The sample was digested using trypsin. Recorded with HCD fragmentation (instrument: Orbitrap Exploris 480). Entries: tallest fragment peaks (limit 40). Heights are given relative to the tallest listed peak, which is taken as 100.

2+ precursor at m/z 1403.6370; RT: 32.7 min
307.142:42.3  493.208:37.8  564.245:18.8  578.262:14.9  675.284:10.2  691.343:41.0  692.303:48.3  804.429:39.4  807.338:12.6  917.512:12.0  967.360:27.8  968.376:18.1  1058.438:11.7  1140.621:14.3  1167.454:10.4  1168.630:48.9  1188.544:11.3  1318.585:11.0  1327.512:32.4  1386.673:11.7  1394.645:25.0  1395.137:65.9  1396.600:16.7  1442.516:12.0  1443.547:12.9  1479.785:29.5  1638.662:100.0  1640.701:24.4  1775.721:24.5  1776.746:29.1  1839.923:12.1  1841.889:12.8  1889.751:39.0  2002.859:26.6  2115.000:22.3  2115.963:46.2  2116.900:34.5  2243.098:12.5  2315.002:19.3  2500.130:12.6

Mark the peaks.
y14 at 1638.66; precursor-NH3++ at 1395.14; b10 at 1168.63; y6 at 692.30; y18 at 2115.96; y2 at 307.14; b6 at 691.34; b7 at 804.43; y16 at 1889.75; y4 at 493.21; y11 at 1327.51; b13 at 1479.79; y8 at 967.36; y17 at 2002.86; precursor-H2O++ at 1394.65; y15 at 1775.72; b18 at 2115.00; y5 at 564.25; b5 at 578.26; a10 at 1140.62; b22 at 2500.13; y7 at 807.34; b16 at 1839.92; b8 at 917.51; y12 at 1442.52; y20++ at 1188.54; y22++ at 1318.59; y10 at 1167.45; y6-NH3 at 675.28

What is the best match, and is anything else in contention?
AVMEFLLLNHPVDC(cam)SIC(cam)DQAGEC(cam)K
Match confidence: confident, 99%
Other possibilities: none found

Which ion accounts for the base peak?
The signal at m/z 1638.662 corresponds to y14, namely the last 14 residues (PVDCSICDQAGECK), charge 1+.

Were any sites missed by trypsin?
Count: 0.

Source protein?
Ferredoxin (BHS09_13150, A0AAE6FZI3), residues 159 to 182 (other genes whose proteins hold it: 1).

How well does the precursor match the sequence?
The error is 0.0 ppm relative to the theoretical m/z of 1403.6370.